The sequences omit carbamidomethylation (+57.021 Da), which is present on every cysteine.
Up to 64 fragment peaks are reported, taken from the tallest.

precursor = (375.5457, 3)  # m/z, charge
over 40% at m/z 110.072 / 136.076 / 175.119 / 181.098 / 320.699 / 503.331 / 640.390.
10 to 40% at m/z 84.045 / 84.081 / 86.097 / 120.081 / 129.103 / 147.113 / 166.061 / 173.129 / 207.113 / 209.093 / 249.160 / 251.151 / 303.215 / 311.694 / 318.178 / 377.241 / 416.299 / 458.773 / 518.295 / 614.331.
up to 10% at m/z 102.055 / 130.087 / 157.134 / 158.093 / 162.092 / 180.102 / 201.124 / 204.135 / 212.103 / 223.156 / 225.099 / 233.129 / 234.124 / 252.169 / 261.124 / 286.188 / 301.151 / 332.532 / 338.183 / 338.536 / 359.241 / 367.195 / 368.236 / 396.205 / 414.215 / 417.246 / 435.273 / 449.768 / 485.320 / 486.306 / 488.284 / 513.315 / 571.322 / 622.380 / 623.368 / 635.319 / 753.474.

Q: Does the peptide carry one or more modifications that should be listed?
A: Yes, list cyclisation to pyroglutamate on the N-terminus.

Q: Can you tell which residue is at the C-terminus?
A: The residue is arginine (R).

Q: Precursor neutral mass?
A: 1123.615 Da, calculated as (m/z − 1.00728) × 3.

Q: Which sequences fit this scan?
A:
- [-18.0106]-EPYIHSLKR (near certain, 99%)

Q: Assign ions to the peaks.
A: 84.045 -> a1, 84.081 -> Imm-K-17, 86.097 -> Imm-L/I, 102.055 -> Imm-E, 110.072 -> Imm-H, 136.076 -> Imm-Y, 158.093 -> y1-17, 173.129 -> internal SL-28, 175.119 -> y1, 181.098 -> a2, 201.124 -> internal SL, 209.093 -> b2, 223.156 -> internal IH-28, 225.099 -> internal HS, 233.129 -> internal PY-28, 251.151 -> internal IH, 252.169 -> y4^2, 261.124 -> internal PY, 286.188 -> y2-17, 303.215 -> y2, 311.694 -> y5-18^2, 320.699 -> y5^2, 338.183 -> internal IHS, 338.536 -> y8^3, 368.236 -> y6-18^2, 377.241 -> y6^2, 414.215 -> internal YIH, 416.299 -> y3, 449.768 -> y7-18^2, 458.773 -> y7^2, 485.320 -> y4-18, 486.306 -> y4-17, 503.331 -> y4, 622.380 -> y5-18, 623.368 -> y5-17, 640.390 -> y5, 753.474 -> y6